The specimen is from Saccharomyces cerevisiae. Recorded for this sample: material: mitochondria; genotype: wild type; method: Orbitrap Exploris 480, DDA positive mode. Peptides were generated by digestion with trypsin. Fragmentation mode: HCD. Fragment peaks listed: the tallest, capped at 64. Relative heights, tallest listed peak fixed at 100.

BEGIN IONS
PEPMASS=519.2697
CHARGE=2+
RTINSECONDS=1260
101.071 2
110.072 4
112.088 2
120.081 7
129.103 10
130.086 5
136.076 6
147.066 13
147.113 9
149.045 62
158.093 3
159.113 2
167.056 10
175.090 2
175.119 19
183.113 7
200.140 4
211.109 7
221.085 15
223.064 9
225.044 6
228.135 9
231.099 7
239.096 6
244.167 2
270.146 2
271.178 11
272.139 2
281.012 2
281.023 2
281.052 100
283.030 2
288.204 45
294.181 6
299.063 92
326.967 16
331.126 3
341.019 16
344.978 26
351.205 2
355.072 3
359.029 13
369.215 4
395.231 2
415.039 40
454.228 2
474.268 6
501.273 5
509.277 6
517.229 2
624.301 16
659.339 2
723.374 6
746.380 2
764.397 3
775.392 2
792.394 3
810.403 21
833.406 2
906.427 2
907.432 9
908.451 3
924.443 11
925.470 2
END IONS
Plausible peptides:
- LNSVDNTFK [very strong]
Modified residues: none
Monoisotopic mass: 1036.5189 Da
Intensity explained: 17%
Protein match: Phenylalanine--tRNA ligase, mitochondrial (MSF1, P08425)
Protein positions: 72-80
Species: Saccharomyces cerevisiae
Neutral mass: 1036.525 Da
Order taken from the database: none
Explained peaks:
- imm. F, 120.08
- y1-H2O, 129.10
- y1-NH3, 130.09
- y1, 147.11
- a2, 200.14
- b2-NH3, 211.11
- b2, 228.14
- y2, 294.18
- y3, 395.23
- y4, 509.28
- y5, 624.30
- y6, 723.37
- y7-H2O, 792.39
- y7, 810.40
- y8-H2O, 906.43
- y8, 924.44